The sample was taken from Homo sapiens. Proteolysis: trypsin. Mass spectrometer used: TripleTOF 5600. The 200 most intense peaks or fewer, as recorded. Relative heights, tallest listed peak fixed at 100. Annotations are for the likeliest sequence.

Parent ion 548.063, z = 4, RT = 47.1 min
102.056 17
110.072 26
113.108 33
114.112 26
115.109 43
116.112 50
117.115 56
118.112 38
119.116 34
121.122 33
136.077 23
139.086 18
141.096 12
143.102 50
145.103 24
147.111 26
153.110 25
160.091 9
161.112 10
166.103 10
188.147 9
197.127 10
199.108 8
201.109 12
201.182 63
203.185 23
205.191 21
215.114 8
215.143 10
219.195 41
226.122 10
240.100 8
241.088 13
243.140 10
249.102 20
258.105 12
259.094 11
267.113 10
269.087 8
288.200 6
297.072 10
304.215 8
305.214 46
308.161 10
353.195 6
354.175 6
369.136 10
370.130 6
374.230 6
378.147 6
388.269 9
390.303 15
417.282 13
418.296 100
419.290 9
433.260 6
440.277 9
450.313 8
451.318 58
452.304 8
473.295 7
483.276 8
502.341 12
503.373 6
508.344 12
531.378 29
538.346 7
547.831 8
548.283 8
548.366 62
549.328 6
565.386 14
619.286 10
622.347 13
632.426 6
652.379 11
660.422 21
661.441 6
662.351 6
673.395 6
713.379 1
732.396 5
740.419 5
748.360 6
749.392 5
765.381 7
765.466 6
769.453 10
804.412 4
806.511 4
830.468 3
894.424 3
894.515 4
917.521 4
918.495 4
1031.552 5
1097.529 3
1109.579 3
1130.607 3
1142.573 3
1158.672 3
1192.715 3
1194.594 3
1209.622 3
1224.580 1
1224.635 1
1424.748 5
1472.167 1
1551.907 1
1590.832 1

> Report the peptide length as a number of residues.
The peptide is 13 residues long.

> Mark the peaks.
- 451.318: y1+ +K[iTRAQ8plex]
- 652.379: y3+ +SN
- 765.466: y4+ +I
- 894.515: y5+ +E
- 418.296: b1+ +[iTRAQ8plex]-L
- 531.378: b2+ +L
- 660.422: b3+ +E
- 917.521: b5+ +EQ
- 1158.672: b7+ +LQ
- 1424.748: b9+ +HE
- 374.230: y4-H2O++
- 390.303: a1+
- 632.426: a3+
- 102.056: Imm-E
- 110.072: Imm-H
- 305.214: whole tag
- 113.108: reporter ion
- 114.112: reporter ion
- 115.109: reporter ion
- 116.112: reporter ion
- 117.115: reporter ion
- 118.112: reporter ion
- 119.116: reporter ion
- 121.122: reporter ion

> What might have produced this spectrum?
[iTRAQ8plex]-LLEEQLQHEISNK[iTRAQ8plex] (98%)

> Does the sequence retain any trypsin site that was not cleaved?
No.

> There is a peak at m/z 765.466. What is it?
The peak at m/z 765.466 comes from y4+, that is, the last 4 residues (ISNK), charge 1+.

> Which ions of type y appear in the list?
y1, y3, y4 and y5.

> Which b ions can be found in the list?
b1, b2, b3, b5, b7 and b9.